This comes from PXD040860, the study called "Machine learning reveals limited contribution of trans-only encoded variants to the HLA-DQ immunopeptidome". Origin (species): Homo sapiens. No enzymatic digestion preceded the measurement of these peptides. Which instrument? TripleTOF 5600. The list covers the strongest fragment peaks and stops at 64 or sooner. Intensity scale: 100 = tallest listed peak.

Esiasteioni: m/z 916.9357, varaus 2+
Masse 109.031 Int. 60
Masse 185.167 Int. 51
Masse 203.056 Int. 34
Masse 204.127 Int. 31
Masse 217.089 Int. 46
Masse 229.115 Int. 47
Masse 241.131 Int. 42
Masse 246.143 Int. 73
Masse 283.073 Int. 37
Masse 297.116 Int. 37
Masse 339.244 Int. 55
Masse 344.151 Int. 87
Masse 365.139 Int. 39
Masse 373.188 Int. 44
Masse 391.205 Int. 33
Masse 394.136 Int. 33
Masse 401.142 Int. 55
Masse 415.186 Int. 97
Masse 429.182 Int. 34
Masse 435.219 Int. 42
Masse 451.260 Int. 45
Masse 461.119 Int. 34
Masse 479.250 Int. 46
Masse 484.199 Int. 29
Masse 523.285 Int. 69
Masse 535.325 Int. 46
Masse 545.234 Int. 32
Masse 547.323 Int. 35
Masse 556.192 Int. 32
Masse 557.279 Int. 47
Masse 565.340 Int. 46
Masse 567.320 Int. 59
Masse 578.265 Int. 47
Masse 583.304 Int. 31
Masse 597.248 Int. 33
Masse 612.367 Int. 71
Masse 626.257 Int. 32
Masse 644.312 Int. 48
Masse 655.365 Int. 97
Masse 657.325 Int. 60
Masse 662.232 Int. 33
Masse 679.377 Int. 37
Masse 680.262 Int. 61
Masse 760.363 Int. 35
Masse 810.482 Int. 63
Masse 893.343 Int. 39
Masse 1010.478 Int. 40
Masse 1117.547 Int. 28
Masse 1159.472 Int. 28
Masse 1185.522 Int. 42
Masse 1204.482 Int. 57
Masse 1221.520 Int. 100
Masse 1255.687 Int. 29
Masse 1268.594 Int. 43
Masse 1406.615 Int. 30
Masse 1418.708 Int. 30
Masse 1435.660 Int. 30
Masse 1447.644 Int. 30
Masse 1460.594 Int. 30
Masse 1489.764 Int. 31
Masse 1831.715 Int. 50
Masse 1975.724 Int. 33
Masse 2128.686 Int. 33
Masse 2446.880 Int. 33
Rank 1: DDIAYSEDNPTPGIVIN
Probability correct: 90%
Mods: none; Chemical formula: C79H121N19O31; Calculated mass: 1831.8476 Da; Share of listed intensity explained: 27%; Cleavages seen: 6 of 16; Protein match: Legumain (LGMN, Q99538); Species: Homo sapiens; Order taken from the database: D1-I3, S6-N9, P10-T11, P12-V15, I16-N17
Peak identities:
229.115: y2-17
246.143: y2
344.151: b3
415.186: b4
565.340: int(PTPGIV)
578.265: b5
612.367: y6
810.482: y8
1204.482: b11-17
1221.520: b11
1255.687: y12
1418.708: y13
1489.764: y14